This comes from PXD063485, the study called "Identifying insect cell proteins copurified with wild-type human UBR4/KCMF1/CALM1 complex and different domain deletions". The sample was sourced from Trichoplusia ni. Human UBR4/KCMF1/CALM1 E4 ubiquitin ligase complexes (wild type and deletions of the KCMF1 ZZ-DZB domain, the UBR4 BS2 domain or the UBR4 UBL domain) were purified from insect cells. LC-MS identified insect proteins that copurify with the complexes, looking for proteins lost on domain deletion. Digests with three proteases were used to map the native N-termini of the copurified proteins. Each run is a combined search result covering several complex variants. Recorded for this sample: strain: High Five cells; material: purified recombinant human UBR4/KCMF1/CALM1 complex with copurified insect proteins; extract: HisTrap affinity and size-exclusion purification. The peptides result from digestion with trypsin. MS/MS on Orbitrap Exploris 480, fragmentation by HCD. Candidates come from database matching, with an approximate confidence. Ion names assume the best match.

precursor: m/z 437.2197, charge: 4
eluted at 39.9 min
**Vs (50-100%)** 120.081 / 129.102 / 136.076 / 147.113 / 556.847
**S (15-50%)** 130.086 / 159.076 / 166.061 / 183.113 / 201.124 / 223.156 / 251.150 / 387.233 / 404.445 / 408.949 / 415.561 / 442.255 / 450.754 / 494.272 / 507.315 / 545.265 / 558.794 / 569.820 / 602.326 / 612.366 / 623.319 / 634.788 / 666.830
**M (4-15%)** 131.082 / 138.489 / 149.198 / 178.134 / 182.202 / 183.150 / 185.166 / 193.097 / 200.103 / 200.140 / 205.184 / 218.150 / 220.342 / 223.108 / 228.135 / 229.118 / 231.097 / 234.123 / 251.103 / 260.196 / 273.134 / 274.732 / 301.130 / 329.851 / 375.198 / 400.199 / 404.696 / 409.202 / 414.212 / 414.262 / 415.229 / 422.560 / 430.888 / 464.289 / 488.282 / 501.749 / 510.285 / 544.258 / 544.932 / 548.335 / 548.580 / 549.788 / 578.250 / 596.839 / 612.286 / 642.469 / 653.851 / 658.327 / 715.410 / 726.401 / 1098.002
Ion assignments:
147.113,y1 +K
218.150,y2 +A
183.113,y3(2+) +F
450.754,y7(2+)
494.272,y8(2+) +S
329.851,y8(3+)
558.794,y9(2+) +E
623.319,y10(2+) +E
666.830,y11(2+) +S
544.932,y13(3+) +HY
408.949,y13(4+)
251.150,b2 +LH
414.212,b3 +Y
634.788,b10(2+)
129.102,y1-H2O
130.086,y1-NH3
200.140,y2-H2O
201.124,y2-NH3
549.788,y9-H2O(2+)
223.156,a2
223.108,internal-YS-CO
251.103,internal-YS
273.134,internal-HY-CO
301.130,internal-HY
120.081,imm F
136.076,imm Y
409.202,y13(4+) iso1
545.265,y13(3+) iso1
Best match: LHYSEESHRELFAK
P(correct): 0.99
Modifications: none
Chemical formula: C78H116N22O24
Calculated mass: 1744.8533 Da
Backbone bonds with an ion: 11 of 13
Precursor neutral mass: 1744.850 Da
Stretches of unproven order: H8-E10